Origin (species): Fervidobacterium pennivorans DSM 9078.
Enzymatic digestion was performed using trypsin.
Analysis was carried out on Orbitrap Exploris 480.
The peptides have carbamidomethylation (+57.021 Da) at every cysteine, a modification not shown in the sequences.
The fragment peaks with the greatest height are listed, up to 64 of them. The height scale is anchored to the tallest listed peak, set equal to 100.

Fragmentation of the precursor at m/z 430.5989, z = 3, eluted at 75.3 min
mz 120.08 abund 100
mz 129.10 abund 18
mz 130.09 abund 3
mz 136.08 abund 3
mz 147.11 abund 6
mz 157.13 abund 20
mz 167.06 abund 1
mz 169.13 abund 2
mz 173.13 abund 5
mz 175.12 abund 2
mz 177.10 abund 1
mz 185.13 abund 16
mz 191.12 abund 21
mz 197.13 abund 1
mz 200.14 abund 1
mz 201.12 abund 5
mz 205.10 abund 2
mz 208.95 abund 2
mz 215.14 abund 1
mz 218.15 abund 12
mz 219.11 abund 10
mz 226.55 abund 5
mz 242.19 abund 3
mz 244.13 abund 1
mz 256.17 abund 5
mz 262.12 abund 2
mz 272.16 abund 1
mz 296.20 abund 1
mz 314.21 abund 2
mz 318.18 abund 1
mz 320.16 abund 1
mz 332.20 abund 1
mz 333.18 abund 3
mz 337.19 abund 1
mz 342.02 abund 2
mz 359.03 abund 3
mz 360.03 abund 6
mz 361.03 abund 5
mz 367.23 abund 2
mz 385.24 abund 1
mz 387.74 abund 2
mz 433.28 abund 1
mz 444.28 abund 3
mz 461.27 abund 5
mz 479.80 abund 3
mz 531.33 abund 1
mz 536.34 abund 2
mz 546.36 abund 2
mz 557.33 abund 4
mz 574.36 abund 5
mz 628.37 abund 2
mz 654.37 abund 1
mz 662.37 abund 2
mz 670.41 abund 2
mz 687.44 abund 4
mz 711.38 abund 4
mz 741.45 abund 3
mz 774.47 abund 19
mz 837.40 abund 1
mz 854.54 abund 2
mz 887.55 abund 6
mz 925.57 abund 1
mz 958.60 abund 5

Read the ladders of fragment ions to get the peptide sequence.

At charge 3+, a precursor m/z of 430.5989 gives a neutral mass of 1288.775 Da.

From a start of water plus a proton (19.018), the y ions read from the C-terminal end:
y1 147.11: +128.09 = K
y2 218.15: +71.04 = A
y3 333.18: +115.03 = D
y4 461.27: +128.09 = K
y5 574.36: +113.09 = L/I
y6 687.44: +113.08 = L/I
y7 774.47: +87.03 = S
y8 887.55: +113.08 = L/I
y9 958.60: +71.05 = A
Interval from the last y ion to the full peptide (MH+): 331.18 = an unassigned stretch

The b series is read from the N-terminus and starts from a proton (1.007):
b2 219.11: +218.10 = a gap that may be A + F (this step gives no order)
b3 332.20: +113.09 = L/I

Reading, N- to C-terminus: {218.10}LALSLLKDAK (unresolved stretches are given as masses). Leu and Ile weigh the same, so both are written L.

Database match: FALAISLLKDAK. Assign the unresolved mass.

The gap of 218.10 is FA, calculated 218.106.
The peptide's calculated mass is 1288.775 Da.

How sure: firm, 99%
Assignments: [(120.08, "imm F"), (129.10, "y1-H2O"), (130.09, "y1-NH3"), (147.11, "y1"), (157.13, "internal AL-CO"), (185.13, "internal AL"), (191.12, "a2"), (200.14, "y2-H2O"), (201.12, "y2-NH3"), (218.15, "y2"), (219.11, "b2"), (242.19, "internal LK"), (244.13, "internal KD"), (256.17, "internal ALA"), (272.16, "internal AIS"), (296.20, "internal ISL-H2O"), (314.21, "internal ISL"), (332.20, "b3"), (333.18, "y3"), (385.24, "internal LAIS"), (387.74, "y7++"), (444.28, "y8++"), (461.27, "y4"), (479.80, "y9++"), (536.34, "y10++"), (557.33, "y5-NH3"), (574.36, "y5"), (670.41, "y6-NH3"), (687.44, "y6"), (774.47, "y7"), (887.55, "y8"), (958.60, "y9")]